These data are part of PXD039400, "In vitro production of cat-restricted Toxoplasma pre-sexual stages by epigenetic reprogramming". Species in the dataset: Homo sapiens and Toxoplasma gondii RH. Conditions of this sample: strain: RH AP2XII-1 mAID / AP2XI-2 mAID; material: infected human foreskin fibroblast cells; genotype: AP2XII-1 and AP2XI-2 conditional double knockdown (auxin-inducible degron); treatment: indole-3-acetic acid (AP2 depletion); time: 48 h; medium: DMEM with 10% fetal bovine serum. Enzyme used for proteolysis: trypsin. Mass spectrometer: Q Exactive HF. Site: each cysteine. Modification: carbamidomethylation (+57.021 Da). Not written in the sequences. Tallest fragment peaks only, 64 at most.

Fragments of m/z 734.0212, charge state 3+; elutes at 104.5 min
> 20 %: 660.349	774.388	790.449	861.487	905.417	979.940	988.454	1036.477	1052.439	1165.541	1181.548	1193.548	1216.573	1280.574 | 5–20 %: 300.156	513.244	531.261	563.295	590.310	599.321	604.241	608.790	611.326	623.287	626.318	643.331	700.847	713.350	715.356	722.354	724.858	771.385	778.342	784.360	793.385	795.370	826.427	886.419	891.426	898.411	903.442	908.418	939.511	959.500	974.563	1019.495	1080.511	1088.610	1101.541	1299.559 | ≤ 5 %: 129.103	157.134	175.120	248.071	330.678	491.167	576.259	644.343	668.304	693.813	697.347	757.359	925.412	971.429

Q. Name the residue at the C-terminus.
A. Arginine, written R.

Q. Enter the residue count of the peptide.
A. It contains 18 residues.

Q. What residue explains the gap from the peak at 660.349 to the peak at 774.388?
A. A difference of 114.039 is observed; it matches asparagine (N), residue mass 114.043.

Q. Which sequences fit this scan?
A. KLYIDRDDFMENPPAGYR, probability 99%

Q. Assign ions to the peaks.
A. 175.12 -> y(1), 330.68 -> y(6)(2+), 563.30 -> y(5), 643.33 -> y(6)-NH3, 660.35 -> y(6), 757.36 -> y(7)-NH3, 774.39 -> y(7), 784.36 -> y(13)(2+), 886.42 -> y(8)-NH3, 898.41 -> y(15)(2+), 903.44 -> y(8), 971.43 -> y(16)-NH3(2+), 979.94 -> y(16)(2+), 1036.48 -> y(17)(2+), 1181.55 -> y(10)
Looks chimeric with: AIDLM(+15.99)DEACAIAR [z=2] - 300.16 -> b(3), 590.31 -> y(5), 905.42 -> y(8), 1165.54 -> y(10), 1280.57 -> y(11)